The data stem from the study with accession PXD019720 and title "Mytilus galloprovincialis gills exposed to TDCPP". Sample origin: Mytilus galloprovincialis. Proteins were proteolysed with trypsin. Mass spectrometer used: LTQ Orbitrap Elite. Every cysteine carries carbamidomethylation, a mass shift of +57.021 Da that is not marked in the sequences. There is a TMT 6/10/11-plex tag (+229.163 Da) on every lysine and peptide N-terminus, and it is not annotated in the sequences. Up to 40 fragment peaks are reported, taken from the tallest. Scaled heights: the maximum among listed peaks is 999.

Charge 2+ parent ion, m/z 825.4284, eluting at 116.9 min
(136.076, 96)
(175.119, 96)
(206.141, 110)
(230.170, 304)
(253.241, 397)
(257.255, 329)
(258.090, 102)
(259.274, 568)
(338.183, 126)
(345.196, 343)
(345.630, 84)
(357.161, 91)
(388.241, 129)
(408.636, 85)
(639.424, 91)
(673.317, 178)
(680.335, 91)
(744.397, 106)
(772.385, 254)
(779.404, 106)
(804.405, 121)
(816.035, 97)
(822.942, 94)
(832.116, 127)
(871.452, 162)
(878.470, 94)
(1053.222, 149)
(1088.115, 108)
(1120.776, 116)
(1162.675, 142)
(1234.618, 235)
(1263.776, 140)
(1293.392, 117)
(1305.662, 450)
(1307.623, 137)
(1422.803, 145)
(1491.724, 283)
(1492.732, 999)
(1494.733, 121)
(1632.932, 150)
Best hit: DAPCVVVNVEYR
Assignment confidence: 99%
Theoretical neutral mass: 1648.8446 Da; Mass error: -1.4 ppm; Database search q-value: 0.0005; Organism: Mytilus galloprovincialis; Precursor neutral mass: 1648.842 Da; Stretches of unproven order: P3-C4, N8-E10
Labelled peaks: y11 (1305.662), b1 (345.196), intact tag (230.170), b5 (772.385), y10 (1234.618), b4 (673.317), b6 (871.452), a2 (388.241), y2 (338.183), y6 (779.404), y1 (175.119), imm(Y) (136.076), y7 (878.470), y5 (680.335), internal PCV (357.161)